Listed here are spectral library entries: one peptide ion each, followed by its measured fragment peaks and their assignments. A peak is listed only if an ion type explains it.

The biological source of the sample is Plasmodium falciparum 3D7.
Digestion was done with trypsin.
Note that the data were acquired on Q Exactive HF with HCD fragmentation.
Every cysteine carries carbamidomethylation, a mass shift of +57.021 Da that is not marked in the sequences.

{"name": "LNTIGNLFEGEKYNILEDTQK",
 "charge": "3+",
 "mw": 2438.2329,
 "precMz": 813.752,
 "mass": [228.134, 285.155, 311.171, 187.144, 329.182, 172.072, 733.369, 211.107, 200.139, 376.219, 1123.565, 984.517, 960.503, 620.288, 1437.731, 216.098, 258.143, 491.246, 595.319, 257.160, 198.088, 215.138, 230.113, 197.128, 857.413, 846.450, 1566.745, 261.157, 277.119, 278.114, 1713.813, 1106.531, 212.103, 1251.639, 596.309, 275.170],
 "intensity": [100, 55, 53, 46, 45, 44, 43, 35, 34, 32, 31, 30, 30, 29, 28, 27, 27, 27, 26, 23, 21, 20, 20, 19, 17, 17, 16, 15, 14, 14, 14, 13, 13, 12, 11, 11],
 "ann": ["b2", "int IGN", "b3-H2O", "int TI-CO", "b3", "int GN", "y6", "b2-NH3", "a2", "y3", "y9", "b9-H2O", "y8", "y5", "y12", "int NT", "y2-NH3", "y4", "b6-H2O", "y2-H2O", "int NT-H2O", "int TI", "int TQ", "int TI-H2O", "y14 2+", "y7", "y13", "int LF", "int FE", "int YN", "y14", "y9-NH3", "int TQ-H2O", "y10", "b6-NH3", "y2"]}
Posterior probability: 0.99

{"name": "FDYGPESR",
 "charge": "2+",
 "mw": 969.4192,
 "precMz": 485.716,
 "mass": [120.081, 136.076, 70.066, 545.267, 708.328, 262.151, 175.119, 235.107, 488.244, 263.103, 84.045, 158.092, 155.082, 823.358, 199.108, 102.055, 244.627, 227.102, 528.241, 471.219, 127.086, 391.193, 88.040, 112.087],
 "intensity": [100, 89, 48, 24, 22, 21, 20, 18, 11, 9, 9, 7, 6, 6, 6, 6, 6, 5, 4, 4, 4, 4, 3, 3],
 "ann": ["imm(F)", "imm(Y)", "imm(P)", "y5", "y6", "y2", "y1", "a2", "y4", "b2", "imm(E-H2O)", "y1-NH3", "int GP", "y7", "int PE-CO", "imm(E)", "y4 2+", "int PE", "y5-NH3", "y4-NH3", "int GP-CO", "y3", "imm(D)", "imm(R-NH3)"]}
Posterior probability: 0.99

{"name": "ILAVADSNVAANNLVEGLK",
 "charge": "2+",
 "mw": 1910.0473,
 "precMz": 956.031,
 "mass": [227.175, 298.212, 1028.573, 199.181, 446.261, 886.499, 545.331, 317.217, 171.113, 1514.786, 284.196, 1127.652, 147.113, 143.118, 1328.715, 772.458, 1443.738, 185.128, 355.234, 1241.677, 242.149, 397.280, 428.249, 286.139, 658.413, 202.082, 342.176, 357.176, 260.197, 416.179, 1613.862, 1497.745, 301.150, 157.134],
 "intensity": [100, 82, 55, 52, 28, 23, 23, 21, 21, 19, 18, 15, 15, 14, 14, 14, 13, 12, 11, 10, 10, 9, 9, 8, 7, 7, 7, 7, 5, 5, 5, 4, 4, 4],
 "ann": ["b2", "b3", "y10", "a2", "y4", "y8", "y5", "y3", "int AV", "y15", "int LAV", "y11", "y1", "int AV-CO", "y13", "y7", "y14", "int LA", "int LAVA", "y12", "int AVA", "b4", "y4-H2O", "int VAD", "y6", "int SN", "int NNL", "int AVAD", "y2", "int DSNV", "y16", "y15-NH3", "int SNV", "int LA-CO"]}
Posterior probability: 0.99

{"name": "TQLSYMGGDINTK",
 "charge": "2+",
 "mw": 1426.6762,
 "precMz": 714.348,
 "mass": [230.114, 129.102, 136.076, 212.103, 147.113, 130.086, 835.394, 704.353, 362.203, 1085.483, 101.072, 475.288, 998.465, 361.117, 647.333, 315.168],
 "intensity": [100, 66, 62, 48, 41, 30, 25, 25, 23, 20, 17, 12, 12, 11, 10, 10],
 "ann": ["b2", "y1-H2O", "imm(Y)", "b2-H2O", "y1", "y1-NH3", "y8", "y7", "y3", "y10", "imm(Q)", "y4", "y9", "int MGGD", "y6", "y6-H2O 2+"]}
Posterior probability: 0.99

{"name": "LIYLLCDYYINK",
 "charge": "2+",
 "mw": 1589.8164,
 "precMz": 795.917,
 "mass": [136.076, 199.181, 227.176, 129.103, 261.157, 249.160, 277.156, 439.128, 147.113, 390.239, 130.087, 374.241, 552.210, 1088.502, 602.190, 537.301, 442.163, 975.418, 700.366, 389.147, 276.065, 133.043, 228.136, 274.122, 244.130, 279.097, 327.132],
 "intensity": [100, 52, 46, 29, 29, 27, 23, 21, 20, 17, 13, 11, 10, 8, 8, 8, 7, 7, 7, 7, 6, 6, 5, 5, 5, 4, 4],
 "ann": ["imm(Y)", "a2", "b2", "y1-H2O", "y2", "int IY-CO", "int IY", "int CDY", "y1", "b3", "y1-NH3", "y3", "int LCDY", "y8", "int CDYY", "y4", "int DYY", "y7", "y5", "int LCD", "int CD", "imm(C(cam))", "int IN", "int LC", "y2-NH3", "int DY", "int YY"]}
Posterior probability: 0.99

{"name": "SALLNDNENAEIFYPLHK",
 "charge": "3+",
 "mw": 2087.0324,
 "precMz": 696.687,
 "mass": [494.308, 284.171, 272.160, 159.076, 266.161, 804.443, 657.371, 348.202, 147.112, 917.524, 1046.558, 397.256, 473.163, 476.296, 315.130, 511.264, 343.160, 1117.601],
 "intensity": [100, 62, 49, 46, 38, 34, 29, 26, 25, 18, 14, 10, 9, 9, 8, 8, 7, 6],
 "ann": ["y4", "y2", "b3", "b2", "y2-H2O", "y6", "y5", "int PLH", "y1", "y7", "y8", "y3", "int NDNE", "y4-H2O", "int ENA", "int YPLH", "int LND", "y9"]}
Posterior probability: 0.99